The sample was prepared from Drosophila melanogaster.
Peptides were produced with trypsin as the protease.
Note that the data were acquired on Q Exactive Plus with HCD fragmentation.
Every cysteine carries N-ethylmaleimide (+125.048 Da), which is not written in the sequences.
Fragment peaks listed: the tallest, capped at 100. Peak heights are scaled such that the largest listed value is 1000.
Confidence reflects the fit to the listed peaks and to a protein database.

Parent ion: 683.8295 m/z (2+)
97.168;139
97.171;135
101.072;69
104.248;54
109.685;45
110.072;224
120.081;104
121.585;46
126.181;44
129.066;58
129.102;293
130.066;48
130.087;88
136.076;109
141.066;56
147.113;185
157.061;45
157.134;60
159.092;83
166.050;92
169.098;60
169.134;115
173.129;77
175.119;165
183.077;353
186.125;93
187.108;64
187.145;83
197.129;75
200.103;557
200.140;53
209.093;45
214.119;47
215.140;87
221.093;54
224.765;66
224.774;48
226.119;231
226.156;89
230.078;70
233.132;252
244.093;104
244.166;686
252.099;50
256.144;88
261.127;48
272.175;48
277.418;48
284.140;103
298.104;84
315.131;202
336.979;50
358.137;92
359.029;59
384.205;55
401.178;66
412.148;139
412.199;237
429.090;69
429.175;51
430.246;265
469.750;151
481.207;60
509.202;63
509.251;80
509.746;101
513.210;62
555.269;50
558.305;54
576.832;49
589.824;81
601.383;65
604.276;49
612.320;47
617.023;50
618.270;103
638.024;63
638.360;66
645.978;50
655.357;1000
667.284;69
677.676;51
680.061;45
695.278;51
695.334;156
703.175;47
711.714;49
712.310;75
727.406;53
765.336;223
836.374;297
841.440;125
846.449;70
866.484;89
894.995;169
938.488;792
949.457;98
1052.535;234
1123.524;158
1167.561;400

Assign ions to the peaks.
ion	m/z
y1 +K	147.11
y2 +P	244.17
y3 +W	430.25
y4 +Q	558.31
y5 +P	655.36
y6 +W	841.44
y7 +P	938.49
y7^2	469.75
y8 +N	1052.54
y9 +D	1167.56
b2 +AQ	200.10
b3 +D	315.13
b4 +N	429.18
b6 +PW	712.31
y1-H2O	129.10
y1-NH3	130.09
y2-H2O	226.16
b2-NH3	183.08
b3-NH3	298.10
b4-NH3	412.15
b5-NH3	509.20
b6-NH3	695.28
a4	401.18
int. PQ	226.12
int. DN	230.08
int. QD	244.09
int. PW-CO	256.14
int. PW	284.14
int. QDN	358.14
int. WPQ	412.20
int. PWPQ	509.25
int. DNPW	513.21
int. PWPQW	695.33
imm Q	101.07
imm W	159.09

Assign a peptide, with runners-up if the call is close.
AQDNPWPQWPK
Match probability: 0.99

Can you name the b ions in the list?
b2, b3, b4 and b6.